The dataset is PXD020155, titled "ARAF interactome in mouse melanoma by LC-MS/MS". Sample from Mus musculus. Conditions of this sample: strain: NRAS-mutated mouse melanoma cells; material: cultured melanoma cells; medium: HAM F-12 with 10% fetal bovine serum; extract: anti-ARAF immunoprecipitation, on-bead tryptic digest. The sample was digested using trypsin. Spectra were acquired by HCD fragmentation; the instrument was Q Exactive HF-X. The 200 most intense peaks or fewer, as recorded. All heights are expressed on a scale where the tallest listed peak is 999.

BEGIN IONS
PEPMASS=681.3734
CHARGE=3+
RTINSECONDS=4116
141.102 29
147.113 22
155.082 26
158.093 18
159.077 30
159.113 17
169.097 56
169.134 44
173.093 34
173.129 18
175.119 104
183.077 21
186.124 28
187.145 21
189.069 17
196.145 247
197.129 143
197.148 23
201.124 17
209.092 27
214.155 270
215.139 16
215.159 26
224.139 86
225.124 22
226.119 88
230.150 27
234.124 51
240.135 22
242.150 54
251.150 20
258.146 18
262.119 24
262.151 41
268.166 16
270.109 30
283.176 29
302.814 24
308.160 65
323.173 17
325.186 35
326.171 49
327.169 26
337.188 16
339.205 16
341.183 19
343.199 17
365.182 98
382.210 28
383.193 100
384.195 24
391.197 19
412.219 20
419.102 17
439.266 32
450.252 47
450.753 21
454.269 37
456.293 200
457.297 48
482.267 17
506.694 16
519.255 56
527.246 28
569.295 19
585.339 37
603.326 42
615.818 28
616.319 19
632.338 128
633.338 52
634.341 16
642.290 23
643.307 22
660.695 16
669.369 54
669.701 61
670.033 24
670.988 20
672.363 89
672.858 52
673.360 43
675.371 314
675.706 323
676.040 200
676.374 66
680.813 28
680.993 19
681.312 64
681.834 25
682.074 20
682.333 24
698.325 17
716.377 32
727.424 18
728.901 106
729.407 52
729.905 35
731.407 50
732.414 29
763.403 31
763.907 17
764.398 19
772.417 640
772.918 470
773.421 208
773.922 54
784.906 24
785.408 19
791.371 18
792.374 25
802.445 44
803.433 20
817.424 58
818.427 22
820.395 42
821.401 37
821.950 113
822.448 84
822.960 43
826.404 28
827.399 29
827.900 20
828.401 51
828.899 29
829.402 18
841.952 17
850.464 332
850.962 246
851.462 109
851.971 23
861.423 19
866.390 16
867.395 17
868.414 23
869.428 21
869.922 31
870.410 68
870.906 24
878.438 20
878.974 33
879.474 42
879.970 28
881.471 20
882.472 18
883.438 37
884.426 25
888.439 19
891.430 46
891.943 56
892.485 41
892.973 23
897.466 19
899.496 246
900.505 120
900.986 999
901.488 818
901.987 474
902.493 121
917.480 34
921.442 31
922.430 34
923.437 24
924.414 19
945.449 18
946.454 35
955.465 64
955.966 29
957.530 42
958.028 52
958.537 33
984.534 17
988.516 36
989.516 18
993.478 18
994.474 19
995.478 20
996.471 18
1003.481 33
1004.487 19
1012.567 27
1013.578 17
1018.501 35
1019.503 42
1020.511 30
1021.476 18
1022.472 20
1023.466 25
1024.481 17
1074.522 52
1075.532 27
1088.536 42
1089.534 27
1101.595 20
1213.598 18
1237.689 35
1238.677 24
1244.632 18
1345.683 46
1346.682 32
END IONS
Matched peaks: 141.102 [internal PA-CO], 158.093 [y1-NH3], 159.077 [internal TG], 169.097 [internal PA], 173.129 [internal SI-CO], 175.119 [y1], 187.145 [internal IT-CO], 197.129 [internal IT-H2O], 201.124 [internal SI], 214.155 [a2], 215.139 [internal IT], 215.159 [a2 isotope], 224.139 [b2-H2O], 225.124 [b2-NH3], 240.135 [internal TGV-H2O], 242.150 [b2], 258.146 [internal TGV], 325.186 [b3-H2O], 326.171 [b3-NH3], 343.199 [b3], 382.210 [b4-H2O], 383.193 [b4-NH3], 384.195 [b4-NH3 isotope], 439.266 [y4-NH3], 456.293 [y4], 457.297 [y4 isotope], 569.295 [b6-NH3], 585.339 [y5], 615.818 [y11++], 616.319 [y11++ isotope], 672.363 [y12++], 672.858 [y12++ isotope], 673.360 [y12++ 2nd isotope], 675.371 [parent-H2O+++], 675.706 [parent-H2O+++ isotope], 676.040 [parent-H2O+++ 2nd isotope], 676.374 [parent-H2O+++ 3rd isotope], 716.377 [y6], 728.901 [y13++], 729.407 [y13++ isotope], 729.905 [y13++ 2nd isotope], 772.417 [y14++], 772.918 [y14++ isotope], 773.421 [y14++ 2nd isotope], 773.922 [y14++ 3rd isotope], 784.906 [b15-H2O++], 785.408 [b15-H2O++ isotope], 817.424 [y7], 818.427 [y7 isotope], 821.950 [y15++], 822.448 [y15++ isotope], 841.952 [y16-NH3++], 850.464 [y16++], 850.962 [y16++ isotope], 851.462 [y16++ 2nd isotope], 851.971 [y16++ 3rd isotope], 900.986 [y17++], 901.488 [y17++ isotope], 901.987 [y17++ 2nd isotope], 902.493 [y17++ 3rd isotope], 957.530 [y18++], 958.028 [y18++ isotope], 958.537 [y18++ 2nd isotope], 1003.481 [y9], 1004.487 [y9 isotope], 1074.522 [y10], 1075.532 [y10 isotope], 1213.598 [y11-NH3]
Plausible peptides: {"QITGVSILRAGETMEPALR": "99%"}
Modifications: none
Molecular formula: C87H152N26O28S
Calculated mass: 2041.0990 Da
Precursor mass error: -0.3 ppm
Matched intensity: 64%
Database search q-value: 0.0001
Source protein: Uridine-cytidine kinase-like 1 (Uckl1, Q91YL3)
Organism: Mus musculus
Precursor neutral mass: 2041.098 Da